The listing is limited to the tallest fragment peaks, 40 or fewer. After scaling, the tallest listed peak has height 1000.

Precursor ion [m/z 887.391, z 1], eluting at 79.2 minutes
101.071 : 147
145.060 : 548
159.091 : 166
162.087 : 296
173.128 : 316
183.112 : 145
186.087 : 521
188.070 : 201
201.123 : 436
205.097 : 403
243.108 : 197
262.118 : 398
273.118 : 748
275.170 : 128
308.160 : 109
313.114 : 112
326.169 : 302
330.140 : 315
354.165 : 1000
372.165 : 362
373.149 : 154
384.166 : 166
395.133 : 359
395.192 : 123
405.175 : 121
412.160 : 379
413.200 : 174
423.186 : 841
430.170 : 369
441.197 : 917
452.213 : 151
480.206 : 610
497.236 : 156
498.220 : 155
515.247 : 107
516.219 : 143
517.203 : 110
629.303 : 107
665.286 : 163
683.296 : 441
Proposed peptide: [Gln->pyro-Glu]-QELSGQGW
Certainty: almost certain
Mods: cyclisation to pyroglutamate on the N-terminus
Monoisotopic mass: 886.3821 Da
Bonds covered: 5 of 7
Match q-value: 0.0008
Taxon: Homo sapiens
Peak identities:
mz,ion
101.071,Imm-Q
145.060,internal SG
159.091,Imm-W
173.128,internal LS-CO
183.112,internal LS-H2O
186.087,internal GQ
201.123,internal LS
205.097,y1
243.108,internal GQG
262.118,y2
273.118,internal SGQ
326.169,a3
330.140,internal SGQG
354.165,b3
372.165,y3-H2O
413.200,a4
423.186,b4-H2O
430.170,y4-NH3
441.197,b4
480.206,b5-H2O
498.220,b5
516.219,y5-H2O
517.203,y5-NH3
629.303,y6-H2O
665.286,b7-H2O
683.296,b7

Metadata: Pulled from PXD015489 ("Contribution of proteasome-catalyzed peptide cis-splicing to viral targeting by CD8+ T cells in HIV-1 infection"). Origin (species): Homo sapiens. Data were acquired on peptides that had not been treated with a protease. MS instrument: Orbitrap Fusion Lumos.